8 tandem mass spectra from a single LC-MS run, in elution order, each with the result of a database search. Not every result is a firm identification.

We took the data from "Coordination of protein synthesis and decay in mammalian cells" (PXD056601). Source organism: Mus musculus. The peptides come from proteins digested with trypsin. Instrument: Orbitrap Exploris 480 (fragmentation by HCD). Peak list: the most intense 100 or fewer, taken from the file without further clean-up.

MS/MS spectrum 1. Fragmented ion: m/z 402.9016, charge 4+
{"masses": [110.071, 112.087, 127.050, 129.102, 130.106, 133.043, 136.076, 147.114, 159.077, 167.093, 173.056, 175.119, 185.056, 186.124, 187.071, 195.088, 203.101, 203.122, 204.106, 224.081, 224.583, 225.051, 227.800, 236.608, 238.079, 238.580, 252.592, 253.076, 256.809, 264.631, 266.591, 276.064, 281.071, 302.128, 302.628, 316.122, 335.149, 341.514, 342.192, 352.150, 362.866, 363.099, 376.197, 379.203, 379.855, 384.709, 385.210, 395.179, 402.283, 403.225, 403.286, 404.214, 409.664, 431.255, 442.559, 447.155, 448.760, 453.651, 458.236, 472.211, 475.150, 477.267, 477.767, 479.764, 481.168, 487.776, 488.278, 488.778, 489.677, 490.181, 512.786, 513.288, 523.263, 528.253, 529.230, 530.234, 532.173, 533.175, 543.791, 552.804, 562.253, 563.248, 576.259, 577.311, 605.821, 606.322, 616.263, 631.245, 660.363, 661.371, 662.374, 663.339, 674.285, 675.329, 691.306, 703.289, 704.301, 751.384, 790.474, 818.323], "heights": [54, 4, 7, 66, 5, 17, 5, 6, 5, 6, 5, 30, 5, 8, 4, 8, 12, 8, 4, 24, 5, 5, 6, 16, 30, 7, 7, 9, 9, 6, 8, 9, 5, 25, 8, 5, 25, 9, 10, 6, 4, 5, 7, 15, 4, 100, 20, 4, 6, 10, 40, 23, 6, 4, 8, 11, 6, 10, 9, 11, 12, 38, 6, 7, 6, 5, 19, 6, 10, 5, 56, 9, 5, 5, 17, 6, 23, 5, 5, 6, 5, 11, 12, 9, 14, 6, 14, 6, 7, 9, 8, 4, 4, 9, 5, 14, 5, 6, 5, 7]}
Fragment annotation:
175.119  y(1)
335.149  y(2)
472.211  y(3)
236.608  y(3)^2+
529.230  y(4)
616.263  y(5)
703.289  y(6)
352.150  y(6)^2+
818.323  y(7)
409.664  y(7)^2+
489.677  y(8)^2+
281.071  b(2)
475.150  b(4)
238.079  b(4)^2+
532.173  b(5)
266.591  b(5)^2+
631.245  b(6)
316.122  b(6)^2+
453.651  b(8)^2+
481.168  y(8)-NH3^2+
253.076  a(2)
447.155  a(4)
363.099  internal C(cam)DS
110.071  immonium H
112.087  immonium R-NH3
133.043  immonium C(cam)
238.580  b(4)^2+ isotope
490.181  y(8)^2+ isotope
530.234  y(4) isotope
533.175  b(5) isotope
Interpretation: C(pyrocam)HGHGVC(cam)DSSGHC(cam)R (leaning)
Precursor neutral mass: 1607.577 Da

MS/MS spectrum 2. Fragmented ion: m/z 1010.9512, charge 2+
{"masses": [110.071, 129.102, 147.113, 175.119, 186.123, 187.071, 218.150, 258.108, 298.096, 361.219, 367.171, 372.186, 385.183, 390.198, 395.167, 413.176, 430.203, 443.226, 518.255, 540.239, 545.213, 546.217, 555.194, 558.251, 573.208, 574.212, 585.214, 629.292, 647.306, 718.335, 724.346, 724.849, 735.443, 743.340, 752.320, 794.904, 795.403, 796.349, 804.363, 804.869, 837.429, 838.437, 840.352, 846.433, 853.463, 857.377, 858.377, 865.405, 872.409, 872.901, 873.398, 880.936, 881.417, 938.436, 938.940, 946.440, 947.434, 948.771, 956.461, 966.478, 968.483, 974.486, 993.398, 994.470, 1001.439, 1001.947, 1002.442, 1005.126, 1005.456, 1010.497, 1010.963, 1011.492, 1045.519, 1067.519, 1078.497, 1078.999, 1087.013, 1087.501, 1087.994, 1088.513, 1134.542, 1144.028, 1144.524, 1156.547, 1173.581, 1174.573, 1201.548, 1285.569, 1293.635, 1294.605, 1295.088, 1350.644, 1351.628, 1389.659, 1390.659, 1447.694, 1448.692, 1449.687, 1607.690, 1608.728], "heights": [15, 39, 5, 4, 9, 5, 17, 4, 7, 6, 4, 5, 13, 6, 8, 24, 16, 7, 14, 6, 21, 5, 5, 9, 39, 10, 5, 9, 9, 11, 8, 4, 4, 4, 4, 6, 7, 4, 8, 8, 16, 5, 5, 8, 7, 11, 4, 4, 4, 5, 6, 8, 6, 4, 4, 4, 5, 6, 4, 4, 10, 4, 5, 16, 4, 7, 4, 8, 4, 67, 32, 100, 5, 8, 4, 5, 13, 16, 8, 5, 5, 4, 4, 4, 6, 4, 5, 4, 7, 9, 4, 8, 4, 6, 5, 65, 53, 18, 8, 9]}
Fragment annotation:
175.119  y(1)
361.219  y(3)
837.429  y(8)
966.478  y(9)
1067.519  y(10)
1293.635  y(12)
647.306  y(12)^2+
1350.644  y(13)
1447.694  y(14)
724.346  y(14)^2+
804.363  y(15)^2+
413.176  b(4)
573.208  b(5)
258.108  b(3)-H2O
395.167  b(4)-H2O
555.194  b(5)-H2O
385.183  a(4)
545.213  a(5)
1001.439  p-H2O^2+
1001.947  p-NH3^2+
110.071  immonium H
546.217  a(5) isotope
574.212  b(5) isotope
724.849  y(14)^2+ isotope
804.869  y(15)^2+ isotope
838.437  y(8) isotope
1002.442  p-NH3^2+ isotope
1448.692  y(14) isotope
1449.687  y(14) 2nd isotope
Interpretation: SSTHC(cam)PGPETEGPNAHSVR selected as M+1 (confident)
Formula: C81H126N28O31S; Backbone bonds with an ion: 9 of 18; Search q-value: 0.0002; Precursor neutral mass: 2019.888 Da (M+1 peak); Residues the ladder does not order: S1-H4, P8-E9, G12-H16, S17-V18

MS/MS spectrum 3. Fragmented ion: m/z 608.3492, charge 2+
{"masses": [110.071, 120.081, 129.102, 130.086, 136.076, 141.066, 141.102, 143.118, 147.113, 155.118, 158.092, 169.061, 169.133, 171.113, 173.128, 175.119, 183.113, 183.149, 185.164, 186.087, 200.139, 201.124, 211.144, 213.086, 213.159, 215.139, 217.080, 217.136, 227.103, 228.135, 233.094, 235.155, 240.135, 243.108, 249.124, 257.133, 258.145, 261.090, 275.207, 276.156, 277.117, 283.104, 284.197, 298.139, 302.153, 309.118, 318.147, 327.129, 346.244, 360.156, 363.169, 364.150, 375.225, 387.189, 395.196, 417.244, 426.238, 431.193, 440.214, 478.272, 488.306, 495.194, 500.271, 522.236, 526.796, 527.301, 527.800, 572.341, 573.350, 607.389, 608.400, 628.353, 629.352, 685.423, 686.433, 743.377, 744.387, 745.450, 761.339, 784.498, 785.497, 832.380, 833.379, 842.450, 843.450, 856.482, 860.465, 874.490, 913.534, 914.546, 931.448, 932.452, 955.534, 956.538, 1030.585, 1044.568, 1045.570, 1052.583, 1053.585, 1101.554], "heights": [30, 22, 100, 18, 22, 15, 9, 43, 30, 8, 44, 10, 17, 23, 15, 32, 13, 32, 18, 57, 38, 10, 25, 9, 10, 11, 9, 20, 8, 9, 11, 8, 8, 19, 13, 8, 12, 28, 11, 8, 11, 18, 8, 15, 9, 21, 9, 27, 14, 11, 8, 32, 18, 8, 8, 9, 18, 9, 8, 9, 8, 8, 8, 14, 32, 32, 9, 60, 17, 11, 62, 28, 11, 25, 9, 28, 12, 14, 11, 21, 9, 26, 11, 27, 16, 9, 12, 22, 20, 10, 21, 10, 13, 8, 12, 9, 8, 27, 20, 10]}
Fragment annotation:
147.113  y(1)
275.207  y(2)
346.244  y(3)
572.341  y(5)
685.423  y(6)
784.498  y(7)
913.534  y(8)
1044.568  y(9)
171.113  b(2)
302.153  b(3)
431.193  b(4)
129.102  y(1)-H2O
130.086  y(1)-NH3
143.118  a(2)
573.350  y(5) isotope
785.497  y(7) isotope
1045.570  y(9) isotope
Interpretation: GLMEVLPEAKK selected as M+1 (confident)
Formula: C54H95N13O16S; Backbone bonds with an ion: 8 of 10; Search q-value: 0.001; Precursor neutral mass: 1214.684 Da (M+1 peak); Residues the ladder does not order: G1-L2, P7-E8

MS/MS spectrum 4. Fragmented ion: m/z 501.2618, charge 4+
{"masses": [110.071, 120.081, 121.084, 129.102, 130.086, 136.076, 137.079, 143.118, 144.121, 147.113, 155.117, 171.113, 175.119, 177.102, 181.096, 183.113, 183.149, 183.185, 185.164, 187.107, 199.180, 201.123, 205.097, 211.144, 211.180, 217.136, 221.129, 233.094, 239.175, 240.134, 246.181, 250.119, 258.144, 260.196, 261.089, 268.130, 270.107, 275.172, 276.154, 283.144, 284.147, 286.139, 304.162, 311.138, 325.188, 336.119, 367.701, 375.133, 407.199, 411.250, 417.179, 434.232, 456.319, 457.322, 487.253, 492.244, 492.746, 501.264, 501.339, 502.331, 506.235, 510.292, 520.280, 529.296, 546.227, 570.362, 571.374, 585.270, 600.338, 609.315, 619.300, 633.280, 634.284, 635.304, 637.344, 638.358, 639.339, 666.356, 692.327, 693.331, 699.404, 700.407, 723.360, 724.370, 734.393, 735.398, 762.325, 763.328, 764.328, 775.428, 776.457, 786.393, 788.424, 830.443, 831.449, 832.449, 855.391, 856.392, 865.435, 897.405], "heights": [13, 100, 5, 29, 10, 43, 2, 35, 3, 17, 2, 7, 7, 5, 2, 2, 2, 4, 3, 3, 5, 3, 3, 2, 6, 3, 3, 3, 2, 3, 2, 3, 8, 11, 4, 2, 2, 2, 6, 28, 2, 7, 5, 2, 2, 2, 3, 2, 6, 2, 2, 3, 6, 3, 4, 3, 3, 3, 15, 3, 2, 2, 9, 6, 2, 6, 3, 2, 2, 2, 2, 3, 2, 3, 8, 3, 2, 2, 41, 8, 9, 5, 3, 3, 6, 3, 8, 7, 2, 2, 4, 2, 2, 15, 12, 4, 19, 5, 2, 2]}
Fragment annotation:
147.113  y(1)
260.196  y(2)
529.296  y(5)
666.356  y(6)
865.435  y(16)^2+
487.253  b(5)
600.338  b(6)
619.300  b(12)^2+
129.102  y(1)-H2O
130.086  y(1)-NH3
501.264  p^4+
110.071  immonium H
Interpretation: GSKVDIDT(-h2o)PQVDVHGPDLK (doubtful); GSKVDID(-h2o)TPQVDVHGPDLK (doubtful)
The doubt is over which residue is modified.
Precursor neutral mass: 2001.018 Da

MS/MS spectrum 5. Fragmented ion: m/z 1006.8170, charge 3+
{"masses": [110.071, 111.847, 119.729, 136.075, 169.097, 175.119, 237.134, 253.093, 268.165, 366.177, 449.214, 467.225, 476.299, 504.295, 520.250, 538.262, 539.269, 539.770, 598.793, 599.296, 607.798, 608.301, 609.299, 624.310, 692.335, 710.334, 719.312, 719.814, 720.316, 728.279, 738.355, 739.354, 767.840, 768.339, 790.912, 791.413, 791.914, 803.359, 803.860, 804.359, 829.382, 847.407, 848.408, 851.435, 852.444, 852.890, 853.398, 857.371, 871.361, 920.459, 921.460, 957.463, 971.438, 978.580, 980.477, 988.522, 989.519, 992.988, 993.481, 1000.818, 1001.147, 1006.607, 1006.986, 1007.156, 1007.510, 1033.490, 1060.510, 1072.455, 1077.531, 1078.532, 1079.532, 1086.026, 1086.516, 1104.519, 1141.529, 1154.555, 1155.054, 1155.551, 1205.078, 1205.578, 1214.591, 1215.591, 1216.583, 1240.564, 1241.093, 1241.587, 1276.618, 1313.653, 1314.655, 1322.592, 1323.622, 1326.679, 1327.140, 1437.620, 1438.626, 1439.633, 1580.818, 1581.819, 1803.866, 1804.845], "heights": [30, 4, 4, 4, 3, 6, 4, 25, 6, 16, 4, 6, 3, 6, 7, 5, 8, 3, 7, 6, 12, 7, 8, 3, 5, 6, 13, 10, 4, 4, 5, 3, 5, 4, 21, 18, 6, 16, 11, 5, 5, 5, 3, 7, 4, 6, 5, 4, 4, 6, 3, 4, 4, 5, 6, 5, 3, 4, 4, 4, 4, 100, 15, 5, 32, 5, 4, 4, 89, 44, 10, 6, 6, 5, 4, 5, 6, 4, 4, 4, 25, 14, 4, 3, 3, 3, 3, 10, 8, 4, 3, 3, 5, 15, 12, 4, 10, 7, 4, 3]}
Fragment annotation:
175.119  y(1)
624.310  y(6)
738.355  y(7)
851.435  y(8)
980.477  y(9)
1077.531  y(10)
539.269  y(10)^2+
1214.591  y(11)
607.798  y(11)^2+
1313.653  y(12)
1580.818  y(15)
790.912  y(15)^2+
957.463  y(18)^2+
992.988  y(19)^2+
1086.026  y(20)^2+
1154.555  y(21)^2+
1205.078  y(22)^2+
253.093  b(2)
366.177  b(3)
467.225  b(4)
538.262  b(5)
609.299  b(6)
847.407  b(8)
1033.490  b(9)
1104.519  b(10)
1322.592  b(12)
1437.620  b(13)
719.312  b(13)^2+
767.840  b(14)^2+
803.359  b(15)^2+
852.890  b(16)^2+
1803.866  b(17)
1060.510  y(10)-NH3
598.793  y(11)-H2O^2+
449.214  b(4)-H2O
520.250  b(5)-H2O
692.335  b(7)-H2O
1000.818  p-NH3^3+
169.097  internal PA
237.134  internal VH
268.165  internal PAV
504.295  internal PAVVH
110.071  immonium H
136.075  immonium Y
539.770  y(10)^2+ isotope
599.296  y(11)-H2O^2+ isotope
608.301  y(11)^2+ isotope
719.814  b(13)^2+ isotope
720.316  b(13)^2+ 2nd isotope
739.354  y(7) isotope
768.339  b(14)^2+ isotope
791.413  y(15)^2+ isotope
791.914  y(15)^2+ 2nd isotope
803.860  b(15)^2+ isotope
804.359  b(15)^2+ 2nd isotope
848.408  b(8) isotope
852.444  y(8) isotope
853.398  b(16)^2+ isotope
993.481  y(19)^2+ isotope
1001.147  p-NH3^3+ isotope
1078.532  y(10) isotope
1079.532  y(10) 2nd isotope
1155.054  y(21)^2+ isotope
1155.551  y(21)^2+ 2nd isotope
1205.578  y(22)^2+ isotope
1215.591  y(11) isotope
1314.655  y(12) isotope
1438.626  b(13) isotope
1439.633  b(13) 2nd isotope
1581.819  y(15) isotope
Interpretation: DHLTAATHWASMDPAVVHPELNGAAYSR selected as M+1 (confident)
Formula: C132H197N39O41S; Backbone bonds with an ion: 21 of 27; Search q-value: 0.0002; Precursor neutral mass: 3017.429 Da (M+1 peak); Residues the ladder does not order: D1-H2, S11-M12, G23-S27

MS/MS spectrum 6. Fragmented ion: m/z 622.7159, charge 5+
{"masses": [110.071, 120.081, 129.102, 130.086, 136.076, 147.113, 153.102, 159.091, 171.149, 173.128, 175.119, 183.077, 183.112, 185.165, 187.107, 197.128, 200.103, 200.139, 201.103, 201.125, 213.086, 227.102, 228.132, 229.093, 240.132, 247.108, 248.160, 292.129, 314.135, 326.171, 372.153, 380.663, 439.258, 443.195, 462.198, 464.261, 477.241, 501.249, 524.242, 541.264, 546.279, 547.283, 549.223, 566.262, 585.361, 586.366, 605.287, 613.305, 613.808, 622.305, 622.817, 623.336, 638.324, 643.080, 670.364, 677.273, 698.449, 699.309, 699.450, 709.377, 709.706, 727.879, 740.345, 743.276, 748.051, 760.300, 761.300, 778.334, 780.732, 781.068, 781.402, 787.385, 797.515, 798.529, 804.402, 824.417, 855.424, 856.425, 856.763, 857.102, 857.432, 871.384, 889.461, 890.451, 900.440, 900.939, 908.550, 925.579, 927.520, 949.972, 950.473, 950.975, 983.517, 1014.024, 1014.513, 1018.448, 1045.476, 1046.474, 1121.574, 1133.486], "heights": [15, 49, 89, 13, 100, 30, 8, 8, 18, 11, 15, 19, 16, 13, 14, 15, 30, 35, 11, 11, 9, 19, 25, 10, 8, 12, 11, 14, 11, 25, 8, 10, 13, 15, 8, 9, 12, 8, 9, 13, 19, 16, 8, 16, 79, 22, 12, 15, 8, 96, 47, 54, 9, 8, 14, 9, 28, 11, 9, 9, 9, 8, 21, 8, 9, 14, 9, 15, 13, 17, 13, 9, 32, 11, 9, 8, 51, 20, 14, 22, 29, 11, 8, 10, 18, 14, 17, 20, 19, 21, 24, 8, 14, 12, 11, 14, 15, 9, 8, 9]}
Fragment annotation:
147.113  y(1)
248.160  y(2)
855.424  y(7)
983.517  y(8)
670.364  y(11)^2+
727.879  y(12)^2+
900.440  y(15)^2+
949.972  y(16)^2+
1014.024  y(17)^2+
709.377  y(18)^3+
780.732  y(20)^3+
824.417  y(21)^3+
200.103  b(2)
638.324  b(6)
129.102  y(1)-H2O
130.086  y(1)-NH3
183.077  b(2)-NH3
524.242  b(5)-NH3
314.135  internal PES
443.195  internal PMVD
120.081  immonium F
709.706  y(18)^3+ isotope
781.068  y(20)^3+ isotope
781.402  y(20)^3+ 2nd isotope
856.425  y(7) isotope
900.939  y(15)^2+ isotope
950.473  y(16)^2+ isotope
950.975  y(16)^2+ 2nd isotope
Interpretation: AQNLNPMVDVKVDTEDVEKKPESFFTK selected as M+1 (confident)
Formula: C137H218N34O46S; Backbone bonds with an ion: 13 of 26; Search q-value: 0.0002; Precursor neutral mass: 3108.543 Da (M+1 peak); Residues the ladder does not order: A1-Q2, N3-P6, V8-D9, D13-E15, V17-K19, P21-F25

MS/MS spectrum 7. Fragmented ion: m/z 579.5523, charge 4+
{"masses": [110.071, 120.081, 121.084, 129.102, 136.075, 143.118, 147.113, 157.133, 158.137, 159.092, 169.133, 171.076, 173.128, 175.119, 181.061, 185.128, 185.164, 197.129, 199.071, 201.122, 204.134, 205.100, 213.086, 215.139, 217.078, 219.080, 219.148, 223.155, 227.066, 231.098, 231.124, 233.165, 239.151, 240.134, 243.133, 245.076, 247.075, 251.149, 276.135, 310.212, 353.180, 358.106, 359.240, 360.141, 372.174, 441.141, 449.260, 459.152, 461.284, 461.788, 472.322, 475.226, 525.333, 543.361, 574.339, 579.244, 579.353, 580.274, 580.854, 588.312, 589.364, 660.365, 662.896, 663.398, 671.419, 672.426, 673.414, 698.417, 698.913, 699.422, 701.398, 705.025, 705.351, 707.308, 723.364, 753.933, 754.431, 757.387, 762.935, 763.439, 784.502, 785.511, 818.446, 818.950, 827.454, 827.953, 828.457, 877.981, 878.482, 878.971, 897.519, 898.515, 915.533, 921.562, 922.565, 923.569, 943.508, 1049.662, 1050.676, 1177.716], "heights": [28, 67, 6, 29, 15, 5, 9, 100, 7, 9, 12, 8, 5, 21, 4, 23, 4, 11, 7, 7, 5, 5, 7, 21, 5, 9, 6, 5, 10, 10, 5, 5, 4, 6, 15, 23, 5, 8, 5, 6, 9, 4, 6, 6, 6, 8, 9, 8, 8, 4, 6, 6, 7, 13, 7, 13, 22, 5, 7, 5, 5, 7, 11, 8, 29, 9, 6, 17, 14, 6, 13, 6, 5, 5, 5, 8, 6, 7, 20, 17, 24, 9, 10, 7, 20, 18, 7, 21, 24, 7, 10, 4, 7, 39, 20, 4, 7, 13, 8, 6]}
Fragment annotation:
175.119  y(1)
359.240  y(3)
472.322  y(4)
543.361  y(5)
671.419  y(6)
784.502  y(7)
921.562  y(8)
461.284  y(8)^2+
1049.662  y(9)
525.333  y(9)^2+
1177.716  y(10)
589.364  y(10)^2+
662.896  y(11)^2+
698.417  y(12)^2+
762.935  y(13)^2+
827.454  y(14)^2+
877.981  y(15)^2+
943.508  y(16)^2+
185.128  b(2)
753.933  y(13)-H2O^2+
818.446  y(14)-H2O^2+
157.133  a(2)
213.086  internal TE-H2O
215.139  internal IE-CO
219.080  internal DM-CO
223.155  internal HI-CO
227.066  internal ED-H2O
231.098  internal TE
243.133  internal IE
245.076  internal ED
247.075  internal DM
251.149  internal HI
276.135  internal FQ
360.141  internal TEE
110.071  immonium H
120.081  immonium F
121.084  immonium F isotope
158.137  a(2) isotope
461.788  y(8)^2+ isotope
663.398  y(11)^2+ isotope
672.426  y(6) isotope
698.913  y(12)^2+ isotope
754.431  y(13)-H2O^2+ isotope
763.439  y(13)^2+ isotope
785.511  y(7) isotope
818.950  y(14)-H2O^2+ isotope
827.953  y(14)^2+ isotope
828.457  y(14)^2+ 2nd isotope
878.482  y(15)^2+ isotope
922.565  y(8) isotope
923.569  y(8) 2nd isotope
Interpretation: AIEDMTEEAFQKHIQALAIR selected as M+1 (confident)
Formula: C101H164N28O32S; Backbone bonds with an ion: 16 of 19; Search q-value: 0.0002; Precursor neutral mass: 2314.180 Da (M+1 peak); Residues the ladder does not order: A1-I2, E3-D4, A18-I19

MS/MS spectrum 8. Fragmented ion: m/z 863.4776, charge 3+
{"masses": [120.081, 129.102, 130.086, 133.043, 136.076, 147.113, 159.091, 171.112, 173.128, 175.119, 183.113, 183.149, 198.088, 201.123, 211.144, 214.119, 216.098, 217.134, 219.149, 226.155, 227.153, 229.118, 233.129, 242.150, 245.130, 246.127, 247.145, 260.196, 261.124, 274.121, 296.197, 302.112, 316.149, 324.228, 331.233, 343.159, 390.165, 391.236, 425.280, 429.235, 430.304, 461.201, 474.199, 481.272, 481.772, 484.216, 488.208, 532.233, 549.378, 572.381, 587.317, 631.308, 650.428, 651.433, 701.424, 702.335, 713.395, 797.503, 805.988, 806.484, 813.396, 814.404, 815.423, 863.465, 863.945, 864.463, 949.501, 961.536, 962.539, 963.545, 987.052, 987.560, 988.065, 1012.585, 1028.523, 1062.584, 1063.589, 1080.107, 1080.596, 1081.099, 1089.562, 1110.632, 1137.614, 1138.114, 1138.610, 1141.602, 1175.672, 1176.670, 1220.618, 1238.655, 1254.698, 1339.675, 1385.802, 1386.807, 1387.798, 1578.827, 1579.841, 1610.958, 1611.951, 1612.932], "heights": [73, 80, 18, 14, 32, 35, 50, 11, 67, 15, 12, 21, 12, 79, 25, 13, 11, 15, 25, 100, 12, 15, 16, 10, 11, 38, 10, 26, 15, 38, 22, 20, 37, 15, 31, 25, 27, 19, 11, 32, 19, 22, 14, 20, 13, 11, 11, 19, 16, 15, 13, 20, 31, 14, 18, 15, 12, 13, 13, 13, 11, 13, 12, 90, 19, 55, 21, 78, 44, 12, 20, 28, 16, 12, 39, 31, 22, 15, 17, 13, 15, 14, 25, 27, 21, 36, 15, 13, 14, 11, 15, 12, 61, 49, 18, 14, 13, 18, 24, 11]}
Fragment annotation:
147.113  y(1)
260.196  y(2)
331.233  y(3)
430.304  y(4)
572.381  y(6)
701.424  y(7)
961.536  y(9)
481.272  y(9)^2+
1062.584  y(10)
1175.672  y(11)
1385.802  y(13)
1610.958  y(15)
805.988  y(15)^2+
987.052  y(19)^2+
1080.107  y(20)^2+
1137.614  y(21)^2+
201.123  b(2)
429.235  b(4)
129.102  y(1)-H2O
130.086  y(1)-NH3
183.113  b(2)-H2O
296.197  b(3)-H2O
173.128  a(2)
198.088  internal GSA-H2O
216.098  internal GSA
242.150  internal AAV
316.149  internal SID
324.228  internal PLL
390.165  internal PYE
425.280  internal PLLT
461.201  internal PYEA
549.378  internal PKPLL
631.308  internal PYEAAV
650.428  internal PKPLLT
120.081  immonium F
136.076  immonium Y
159.091  immonium W
481.772  y(9)^2+ isotope
651.433  internal PKPLLT isotope
806.484  y(15)^2+ isotope
962.539  y(9) isotope
963.545  y(9) 2nd isotope
987.560  y(19)^2+ isotope
988.065  y(19)^2+ 2nd isotope
1063.589  y(10) isotope
1138.114  y(21)^2+ isotope
1138.610  y(21)^2+ 2nd isotope
1176.670  y(11) isotope
1386.807  y(13) isotope
1387.798  y(13) 2nd isotope
1611.951  y(15) isotope
Interpretation: LSIDWGSAFPKPLLTPYEAAVALK selected as M+1 (confident)
Formula: C124H191N27O33; Backbone bonds with an ion: 15 of 23; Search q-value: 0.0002; Precursor neutral mass: 2587.411 Da (M+1 peak); Residues the ladder does not order: L1-S2, G6-F9, P10-K11, P12-L13, P16-Y17